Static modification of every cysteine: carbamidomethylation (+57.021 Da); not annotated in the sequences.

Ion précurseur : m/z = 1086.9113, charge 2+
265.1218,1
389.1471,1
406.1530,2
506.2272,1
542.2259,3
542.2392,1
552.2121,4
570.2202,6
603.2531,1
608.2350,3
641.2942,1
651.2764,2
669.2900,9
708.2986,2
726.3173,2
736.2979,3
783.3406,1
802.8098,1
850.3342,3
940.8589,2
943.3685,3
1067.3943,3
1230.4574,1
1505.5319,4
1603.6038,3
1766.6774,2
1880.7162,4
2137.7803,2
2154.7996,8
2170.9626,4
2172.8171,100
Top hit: EYNYVGGCYGCNQCDGEK - 99%
Mods: only the fixed ones
Monoisotopic mass: 2171.7983 Da
Mass error: +4.5 ppm
Intensity explained: 87%
Bonds covered: 11 of 17
Species: Plasmodium berghei
Order not fixed by the main ion series: E1-Y2, G10-C11, C14-K18
Annotated peaks:
- 265.1218: a2
- 389.1471: b3-H2O
- 542.2259: a4
- 552.2121: b4-H2O
- 570.2202: b4
- 608.2350: y5
- 641.2942: a5
- 651.2764: b5-H2O
- 669.2900: b5
- 708.2986: b6-H2O
- 726.3173: b6
- 736.2979: y6
- 783.3406: b7
- 850.3342: y7
- 940.8589: y16(2+)
- 943.3685: b8
- 1067.3943: y9
- 1230.4574: y10
- 1603.6038: y14
- 1766.6774: y15
- 1880.7162: y16
- 2172.8171: precursor

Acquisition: Peptides were generated by digestion with trypsin. Instrument: timsTOF Pro.